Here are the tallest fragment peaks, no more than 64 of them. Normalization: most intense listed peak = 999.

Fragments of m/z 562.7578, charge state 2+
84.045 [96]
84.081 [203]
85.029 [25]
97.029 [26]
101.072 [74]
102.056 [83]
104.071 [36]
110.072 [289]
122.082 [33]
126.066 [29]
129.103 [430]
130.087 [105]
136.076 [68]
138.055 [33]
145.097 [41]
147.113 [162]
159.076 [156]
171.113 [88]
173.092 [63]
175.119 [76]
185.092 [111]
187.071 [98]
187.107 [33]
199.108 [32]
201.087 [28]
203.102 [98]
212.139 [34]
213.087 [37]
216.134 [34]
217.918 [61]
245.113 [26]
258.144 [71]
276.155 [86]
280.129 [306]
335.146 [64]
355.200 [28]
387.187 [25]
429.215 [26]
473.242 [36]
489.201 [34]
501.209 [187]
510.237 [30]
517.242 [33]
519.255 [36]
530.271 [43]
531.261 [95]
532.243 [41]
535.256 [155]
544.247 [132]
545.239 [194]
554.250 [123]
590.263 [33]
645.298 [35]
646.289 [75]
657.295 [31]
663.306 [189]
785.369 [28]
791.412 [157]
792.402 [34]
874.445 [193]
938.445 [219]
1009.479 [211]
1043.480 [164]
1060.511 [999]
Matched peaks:
84.045 immonium E-H2O
84.081 immonium K-NH3
101.072 immonium Q
102.056 immonium E
129.103 y1-H2O
130.087 y1-NH3
147.113 y1
159.076 a2
187.071 b2
258.144 y2-H2O
276.155 y2
387.187 y3-NH3
517.242 y4-H2O
535.256 y4
554.250 parent-NH3²⁺
590.263 b5
645.298 y5-H2O
646.289 y5-NH3
663.306 y5
791.412 y6
874.445 y7-CH4SO
938.445 y7
1009.479 y8
Peptide call: DAM[Oxidation]KQMQEK - confident, 99%
PTMs: oxidation on M3 | Molecular formula: C44H77N13O17S2 | Matched intensity: 44% | Protein: Synaptic vesicle membrane protein VAT-1 homolog (VAT1, Q99536) | Position in protein: 369-377 | Residues whose order the peaks leave open: M6-Q7

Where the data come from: Organism of origin: Homo sapiens. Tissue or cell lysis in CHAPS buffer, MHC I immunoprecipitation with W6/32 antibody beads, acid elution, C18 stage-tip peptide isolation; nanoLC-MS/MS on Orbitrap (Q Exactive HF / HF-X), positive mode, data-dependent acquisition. The sample: extract: MHC class I immunoprecipitated peptides. Note that the peptides were measured with no protease digestion.